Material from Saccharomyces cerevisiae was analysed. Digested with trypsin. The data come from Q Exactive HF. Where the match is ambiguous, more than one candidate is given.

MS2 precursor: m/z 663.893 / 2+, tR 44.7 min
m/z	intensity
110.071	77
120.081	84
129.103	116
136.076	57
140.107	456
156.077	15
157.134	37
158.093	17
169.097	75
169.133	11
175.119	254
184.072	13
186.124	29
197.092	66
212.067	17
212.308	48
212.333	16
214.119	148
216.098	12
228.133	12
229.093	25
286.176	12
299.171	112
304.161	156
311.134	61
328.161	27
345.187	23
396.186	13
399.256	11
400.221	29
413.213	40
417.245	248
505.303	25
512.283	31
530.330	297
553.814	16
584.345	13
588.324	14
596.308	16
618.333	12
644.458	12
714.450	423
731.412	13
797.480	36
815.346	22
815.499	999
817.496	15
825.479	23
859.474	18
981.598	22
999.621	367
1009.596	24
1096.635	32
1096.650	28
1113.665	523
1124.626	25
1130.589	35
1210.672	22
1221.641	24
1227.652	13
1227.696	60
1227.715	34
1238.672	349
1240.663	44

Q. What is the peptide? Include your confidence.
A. VNNK(+56.03)TK(+56.03)LLER [90%]

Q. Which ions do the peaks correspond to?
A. 175.119 y1, 304.161 y2, 417.245 y3, 530.330 y4, 714.450 y5, 815.499 y6, 999.621 y7, 1113.665 y8, 1227.715 y9, 214.119 b2, 328.161 b3, 512.283 b4, 158.093 y1-NH3, 400.221 y3-NH3, 1096.635 y8-NH3, 1210.672 y9-NH3, 197.092 b2-NH3, 311.134 b3-NH3, 596.308 b5-NH3, 186.124 a2, 229.093 int(NN), 286.176 int(K(+56.03)T), 299.171 int(NK(+56.03)), 413.213 int(NNK(+56.03)), 584.345 int(NK(+56.03)TK(+56.03))

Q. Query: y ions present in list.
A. y1, y2, y3, y4, y5, y6, y7, y8 and y9.

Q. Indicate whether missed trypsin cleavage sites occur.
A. No site was missed.

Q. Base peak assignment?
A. mz=815.499; ion=y6; description=the last 6 residues (TKLLER), charge 1+

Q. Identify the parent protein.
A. DNA-directed RNA polymerase I subunit RPA49 (RPA49, Q01080), residues 277 to 286.